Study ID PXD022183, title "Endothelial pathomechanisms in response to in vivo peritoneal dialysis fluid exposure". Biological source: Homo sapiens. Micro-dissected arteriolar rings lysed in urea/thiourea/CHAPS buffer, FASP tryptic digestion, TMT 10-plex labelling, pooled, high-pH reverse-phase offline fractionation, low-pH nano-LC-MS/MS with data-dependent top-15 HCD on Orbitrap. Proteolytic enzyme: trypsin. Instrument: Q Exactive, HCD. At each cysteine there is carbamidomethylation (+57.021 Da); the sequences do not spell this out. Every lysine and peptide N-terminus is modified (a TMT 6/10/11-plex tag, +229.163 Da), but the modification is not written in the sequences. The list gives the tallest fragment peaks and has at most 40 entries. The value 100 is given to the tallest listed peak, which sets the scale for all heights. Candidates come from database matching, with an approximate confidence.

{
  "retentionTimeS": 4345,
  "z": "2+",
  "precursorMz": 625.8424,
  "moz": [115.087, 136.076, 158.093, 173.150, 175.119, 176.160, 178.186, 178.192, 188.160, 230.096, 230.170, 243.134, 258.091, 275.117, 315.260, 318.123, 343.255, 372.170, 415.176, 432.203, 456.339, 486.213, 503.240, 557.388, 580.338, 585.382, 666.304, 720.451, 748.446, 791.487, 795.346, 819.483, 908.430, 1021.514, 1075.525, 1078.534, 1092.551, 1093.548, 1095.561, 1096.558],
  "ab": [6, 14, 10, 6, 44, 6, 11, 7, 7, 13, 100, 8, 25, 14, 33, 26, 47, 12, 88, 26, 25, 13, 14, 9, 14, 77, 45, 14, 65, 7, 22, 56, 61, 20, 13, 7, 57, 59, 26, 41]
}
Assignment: ILEYAPCR (very strong)
Modifications: only the fixed ones
Chemical formula: C53[13C]4H92N13[15N]O15S
Precursor error: +0.8 ppm
Share of listed intensity explained: 73%
Backbone bonds with an ion: 6 of 7
Source protein: Integrin alpha-5 (ITGA5, P08648)
Taxon: Homo sapiens
Neutral mass: 1249.670 Da
Assignments:
230.170  cleaved tag
415.176  y3-NH3
585.382  b3
748.446  b4
908.430  y7
819.483  b5
343.255  b1
666.304  y5
175.119  y1
315.260  a1
432.203  y3
318.123  y2-NH3
258.091  int(PC)
456.339  b2
795.346  y6
503.240  y4
720.451  a4
136.076  immonium Y
486.213  y4-NH3
230.096  int(PC-CO)
158.093  y1-NH3
557.388  a3
243.134  int(LE)
791.487  a5